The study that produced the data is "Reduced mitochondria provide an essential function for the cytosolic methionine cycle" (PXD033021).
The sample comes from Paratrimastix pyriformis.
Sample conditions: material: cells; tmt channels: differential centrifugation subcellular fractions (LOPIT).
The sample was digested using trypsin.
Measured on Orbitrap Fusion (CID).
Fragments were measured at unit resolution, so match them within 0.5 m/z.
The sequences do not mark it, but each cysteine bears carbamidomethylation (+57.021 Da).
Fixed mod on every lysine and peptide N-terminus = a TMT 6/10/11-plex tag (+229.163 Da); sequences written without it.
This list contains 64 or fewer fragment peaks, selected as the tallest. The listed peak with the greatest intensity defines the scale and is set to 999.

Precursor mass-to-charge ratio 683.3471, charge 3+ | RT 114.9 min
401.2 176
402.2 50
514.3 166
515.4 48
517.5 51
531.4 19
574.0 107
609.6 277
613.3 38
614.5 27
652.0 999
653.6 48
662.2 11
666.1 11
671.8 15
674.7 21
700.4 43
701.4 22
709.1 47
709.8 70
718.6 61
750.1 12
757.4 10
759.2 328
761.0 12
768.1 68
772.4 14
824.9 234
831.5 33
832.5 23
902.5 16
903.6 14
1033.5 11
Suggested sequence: TAEPEM[+15.9949]ELAMSVLPER
ID confidence: 99%
Lower-ranked matches: nothing close
Modifications: oxidation on M6
Calculated monoisotopic mass: 2047.0169 Da
Error: +1.3 ppm
Intensity explained: 54%
Backbone bonds with an ion: 7 of 15
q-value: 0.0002
Neutral mass: 2047.019 Da
Explained peaks: 759.2 (y13^2+ or b12-H2O^2+); 609.6 (b9^2+); 824.9 (b13^2+); 401.2 (y3); 514.3 (y4); 574.0 (b8^2+); 768.1 (b12^2+); 718.6 (b11^2+); 515.4 (y4 M+1); 700.4 (y6); 613.3 (y5); 831.5 (y7); 832.5 (y7 M+1); 701.4 (y6 M+1); 902.5 (y8); 757.4 (b5)